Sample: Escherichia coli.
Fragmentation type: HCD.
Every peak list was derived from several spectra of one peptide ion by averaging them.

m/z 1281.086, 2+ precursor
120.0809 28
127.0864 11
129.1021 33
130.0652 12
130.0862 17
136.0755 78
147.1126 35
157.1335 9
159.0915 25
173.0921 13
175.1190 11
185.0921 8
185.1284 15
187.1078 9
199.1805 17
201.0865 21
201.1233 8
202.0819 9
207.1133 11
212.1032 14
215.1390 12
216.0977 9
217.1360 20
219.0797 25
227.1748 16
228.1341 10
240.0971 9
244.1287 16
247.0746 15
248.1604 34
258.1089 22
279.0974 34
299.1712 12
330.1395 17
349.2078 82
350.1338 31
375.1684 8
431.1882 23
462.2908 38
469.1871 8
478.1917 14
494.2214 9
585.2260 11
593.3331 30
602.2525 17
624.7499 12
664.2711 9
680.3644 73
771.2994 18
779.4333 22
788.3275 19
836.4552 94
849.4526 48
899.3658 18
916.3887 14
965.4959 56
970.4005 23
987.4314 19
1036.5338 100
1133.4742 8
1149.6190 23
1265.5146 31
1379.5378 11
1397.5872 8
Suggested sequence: NSQTGNWQAYDM[+15.9949]IAEGVSMITTK
Confidence: very strong
Chemical formula: C108H169N29O39S2
Calculated mass: 2560.1574 Da
Share of listed intensity explained: 80%
Protein: Intermembrane phospholipid transport system binding protein MlaC (mlaC, P0ADV7)
Protein's organism: Escherichia coli
Stretches of unproven order: N1-S2, G5-N6, Y10-D11
Peak labels:
147.1126,y1+
248.1604,y2+
349.2078,y3+
462.2908,y4+
593.3331,y5+
680.3644,y6+
779.4333,y7+
836.4552,y8+
965.4959,y9+
1036.5338,y10+
1149.6190,y11+
202.0819,b2+
330.1395,b3+
431.1882,b4+
602.2525,b6+
788.3275,b7+
916.3887,b8+
987.4314,b9+
1265.5146,b11+
129.1021,y1-H2O+
130.0862,y1-NH3+
585.2260,b6-NH3+
771.2994,b7-NH3+
899.3658,b8-NH3+
970.4005,b9-NH3+
1133.4742,b10-NH3+
157.1335,internal IA-CO
173.0921,internal AE-CO
185.1284,internal IA
187.1078,internal VS
201.0865,internal AE
215.1390,internal IT
216.0977,internal SQ
219.0797,internal SM
240.0971,internal AEG-H2O
244.1287,internal GVS
258.1089,internal AEG
279.0974,internal YD
350.1338,internal AYD
375.1684,internal GVSM
478.1917,internal QAYD
136.0755,immonium Y
159.0915,immonium W